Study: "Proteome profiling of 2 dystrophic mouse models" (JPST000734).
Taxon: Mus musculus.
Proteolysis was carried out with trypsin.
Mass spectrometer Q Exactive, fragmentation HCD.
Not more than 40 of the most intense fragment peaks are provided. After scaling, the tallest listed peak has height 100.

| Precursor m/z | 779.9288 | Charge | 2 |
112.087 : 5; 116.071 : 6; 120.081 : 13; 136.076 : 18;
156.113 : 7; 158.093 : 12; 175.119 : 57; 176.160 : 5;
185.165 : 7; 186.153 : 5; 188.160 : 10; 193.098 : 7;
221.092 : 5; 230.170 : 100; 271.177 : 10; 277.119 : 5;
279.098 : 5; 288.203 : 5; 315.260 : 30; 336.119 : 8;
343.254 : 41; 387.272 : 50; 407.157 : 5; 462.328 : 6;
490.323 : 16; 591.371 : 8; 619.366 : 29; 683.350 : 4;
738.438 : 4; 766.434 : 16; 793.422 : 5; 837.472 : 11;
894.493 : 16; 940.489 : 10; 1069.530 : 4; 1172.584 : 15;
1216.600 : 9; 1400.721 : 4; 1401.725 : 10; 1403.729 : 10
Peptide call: (+229.16)-LFEFAGYDVLR - 0.99
Modifications: a TMT 6/10/11-plex tag on the N-terminus
Calculated monoisotopic mass: 1557.8394 Da
Precursor error: +2.3 ppm
Bond coverage: 9 of 10
Source protein: Arginine--tRNA ligase, cytoplasmic (Rars1, Q9D0I9)
Taxon: Mus musculus
Precursor neutral mass: 1557.843 Da
Order not shown by the fragments: Y7-D8
Marked peaks:
112.087: imm. R-NH3
120.081: imm. F
136.076: imm. Y
158.093: y1-NH3+
175.119: y1+
193.098: GY-CO internal
221.092: GY internal
230.170: tag ion
271.177: y2-NH3+
277.119: FE internal
279.098: YD internal
288.203: y2+
315.260: a1+
336.119: GYD internal
343.254: b1+
387.272: y3+
407.157: AGYD internal
462.328: a2+
490.323: b2+
591.371: a3+
619.366: b3+
738.438: a4+
766.434: b4+
793.422: y7+
837.472: b5+
894.493: b6+
940.489: y8+
1069.530: y9+
1172.584: b8+
1216.600: y10+